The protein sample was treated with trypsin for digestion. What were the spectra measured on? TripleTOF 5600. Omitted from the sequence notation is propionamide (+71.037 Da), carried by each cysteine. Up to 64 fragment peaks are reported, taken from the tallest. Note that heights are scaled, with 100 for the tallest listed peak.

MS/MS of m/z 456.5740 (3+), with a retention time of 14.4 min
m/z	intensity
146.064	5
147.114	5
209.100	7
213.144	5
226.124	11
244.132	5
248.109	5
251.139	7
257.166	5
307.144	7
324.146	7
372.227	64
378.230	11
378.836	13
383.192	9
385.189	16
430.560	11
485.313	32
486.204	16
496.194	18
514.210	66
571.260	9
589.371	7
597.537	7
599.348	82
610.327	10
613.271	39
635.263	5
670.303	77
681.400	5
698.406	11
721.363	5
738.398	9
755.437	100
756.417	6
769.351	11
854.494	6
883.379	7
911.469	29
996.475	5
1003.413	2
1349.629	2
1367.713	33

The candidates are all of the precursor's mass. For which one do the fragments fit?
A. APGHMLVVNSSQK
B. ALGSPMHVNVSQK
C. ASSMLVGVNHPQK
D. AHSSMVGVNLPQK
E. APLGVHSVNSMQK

Candidate D.

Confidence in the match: 99%
Explained peaks: 147.114 -> y1, 372.227 -> y3, 485.313 -> y4, 599.348 -> y5, 698.406 -> y6, 755.437 -> y7, 378.230 -> y7++, 854.494 -> y8, 209.100 -> b2, 514.210 -> b5, 613.271 -> b6, 307.144 -> b6++, 670.303 -> b7, 769.351 -> b8, 385.189 -> b8++, 996.475 -> b10, 681.400 -> y6-NH3, 496.194 -> b5-H2O, 1367.713 -> precursor